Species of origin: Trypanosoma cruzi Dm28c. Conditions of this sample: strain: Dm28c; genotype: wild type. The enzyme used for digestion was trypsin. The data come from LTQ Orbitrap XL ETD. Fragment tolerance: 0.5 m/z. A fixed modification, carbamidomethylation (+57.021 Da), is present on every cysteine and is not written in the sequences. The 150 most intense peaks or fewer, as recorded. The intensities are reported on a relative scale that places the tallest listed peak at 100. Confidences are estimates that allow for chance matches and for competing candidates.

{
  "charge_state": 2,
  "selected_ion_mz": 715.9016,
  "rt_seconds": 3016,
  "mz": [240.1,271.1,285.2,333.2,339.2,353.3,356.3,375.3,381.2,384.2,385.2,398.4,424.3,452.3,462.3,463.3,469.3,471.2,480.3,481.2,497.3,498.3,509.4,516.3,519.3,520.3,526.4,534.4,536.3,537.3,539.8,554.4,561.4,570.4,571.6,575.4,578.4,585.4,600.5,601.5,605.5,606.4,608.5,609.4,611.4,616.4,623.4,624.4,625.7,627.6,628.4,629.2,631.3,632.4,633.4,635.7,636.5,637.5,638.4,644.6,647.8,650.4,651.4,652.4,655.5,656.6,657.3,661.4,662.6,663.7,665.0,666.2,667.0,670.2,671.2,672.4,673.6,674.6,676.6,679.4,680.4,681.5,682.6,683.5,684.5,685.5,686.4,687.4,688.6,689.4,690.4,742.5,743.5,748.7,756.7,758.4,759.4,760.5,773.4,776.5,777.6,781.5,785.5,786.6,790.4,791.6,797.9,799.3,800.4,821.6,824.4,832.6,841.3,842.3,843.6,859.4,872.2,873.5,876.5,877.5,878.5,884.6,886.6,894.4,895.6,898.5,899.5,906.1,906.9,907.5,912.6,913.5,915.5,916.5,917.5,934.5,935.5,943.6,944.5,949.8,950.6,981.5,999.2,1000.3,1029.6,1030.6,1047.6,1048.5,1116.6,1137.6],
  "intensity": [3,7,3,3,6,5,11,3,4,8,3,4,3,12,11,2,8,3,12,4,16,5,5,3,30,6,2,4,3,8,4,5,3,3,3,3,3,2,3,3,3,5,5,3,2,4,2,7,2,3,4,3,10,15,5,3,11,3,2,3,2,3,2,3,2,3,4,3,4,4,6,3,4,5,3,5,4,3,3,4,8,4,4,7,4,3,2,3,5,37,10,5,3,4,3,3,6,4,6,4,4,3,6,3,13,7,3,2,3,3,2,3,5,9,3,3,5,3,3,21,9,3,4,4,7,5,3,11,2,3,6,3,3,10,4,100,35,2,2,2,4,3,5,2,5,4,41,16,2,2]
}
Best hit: VGNILGSTGIGSVTR
Match probability: 0.99
Modifications: none
Elemental formula: C60H107N19O21
Theoretical neutral mass: 1429.7889 Da
Matched intensity: 52%
Bond coverage: 10 of 14
Taxon: Trypanosoma cruzi
Observed mass: 1429.789 Da
Stretches of unproven order: V1-N3, V13-R15
Marked peaks:
b3	271.1
a4	356.3
y3	375.3
b4	384.2
y4	462.3
y4 13C	463.3
a5	469.3
b5-NH3	480.3
b5-NH3 13C	481.2
b5	497.3
b5 13C	498.3
y5	519.3
y5 13C	520.3
b6-H2O	536.3
b6-NH3	537.3
b6	554.4
b7-NH3	624.4
y6	632.4
y6 13C	633.4
y7	689.4
y7 13C	690.4
b8	742.5
y8	790.4
y8 13C	791.6
y9	877.5
y9 13C	878.5
b10	912.6
b10 13C	913.5
y10-H2O	916.5
y10	934.5
y10 13C	935.5
y11-H2O	1029.6
y11	1047.6
y11 13C	1048.5
b13-H2O	1137.6